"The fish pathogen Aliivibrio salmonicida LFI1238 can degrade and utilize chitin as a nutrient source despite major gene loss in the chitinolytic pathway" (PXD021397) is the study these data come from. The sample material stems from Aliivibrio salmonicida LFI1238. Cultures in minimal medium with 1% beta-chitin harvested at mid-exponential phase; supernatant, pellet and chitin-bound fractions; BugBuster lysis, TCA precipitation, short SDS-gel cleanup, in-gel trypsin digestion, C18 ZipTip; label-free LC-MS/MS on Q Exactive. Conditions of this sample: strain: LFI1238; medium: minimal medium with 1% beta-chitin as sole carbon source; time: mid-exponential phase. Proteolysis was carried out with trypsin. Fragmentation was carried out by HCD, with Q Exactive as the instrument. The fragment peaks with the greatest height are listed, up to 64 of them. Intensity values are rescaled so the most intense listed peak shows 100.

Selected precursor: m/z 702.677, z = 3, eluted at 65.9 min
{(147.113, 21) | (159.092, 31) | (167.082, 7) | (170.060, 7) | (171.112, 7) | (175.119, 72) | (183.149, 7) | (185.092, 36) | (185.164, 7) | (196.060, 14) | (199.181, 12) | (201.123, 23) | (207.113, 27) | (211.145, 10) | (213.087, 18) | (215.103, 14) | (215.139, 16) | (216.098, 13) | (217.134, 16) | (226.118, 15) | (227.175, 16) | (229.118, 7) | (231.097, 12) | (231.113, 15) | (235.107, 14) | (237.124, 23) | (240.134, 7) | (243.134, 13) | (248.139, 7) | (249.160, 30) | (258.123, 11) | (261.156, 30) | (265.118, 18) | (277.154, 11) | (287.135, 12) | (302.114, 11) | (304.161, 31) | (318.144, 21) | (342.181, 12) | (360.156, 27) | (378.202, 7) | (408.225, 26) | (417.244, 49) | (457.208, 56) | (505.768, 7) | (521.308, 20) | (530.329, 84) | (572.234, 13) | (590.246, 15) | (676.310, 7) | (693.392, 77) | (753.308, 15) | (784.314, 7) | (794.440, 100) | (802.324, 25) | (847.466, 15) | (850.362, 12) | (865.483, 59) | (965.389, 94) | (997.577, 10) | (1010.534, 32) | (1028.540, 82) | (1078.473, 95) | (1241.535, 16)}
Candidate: DPPFDTEYIYATYILER - 99%
PTMs: none
Chemical formula: C99H140N20O31
Backbone bonds with an ion: 13 of 16
Observed mass: 2105.009 Da
Order not fixed by the main ion series: D1-P2, P3-F4, T6-E7
Fragment assignments: {"175.119": "y1", "304.161": "y2", "417.244": "y3", "530.329": "y4", "693.392": "y5", "794.440": "y6", "865.483": "y7", "1028.540": "y8", "213.087": "b2", "457.208": "b4", "572.234": "b5", "802.324": "b7", "965.389": "b8", "1078.473": "b9", "1241.535": "b10", "287.135": "y2-NH3", "847.466": "y7-H2O", "1010.534": "y8-H2O", "505.768": "y8-H2O 2+", "784.314": "b7-H2O", "185.092": "a2", "199.181": "internal IL-CO", "207.113": "internal YA-CO", "215.139": "internal LE-CO", "227.175": "internal IL", "231.097": "internal TE", "235.107": "internal YA", "237.124": "internal TY-CO", "243.134": "internal LE", "249.160": "internal YI-CO", "265.118": "internal TY", "277.154": "internal YI", "342.181": "internal PPF", "360.156": "internal PFD", "378.202": "internal TYI", "590.246": "internal PFDTE", "753.308": "internal PFDTEY"}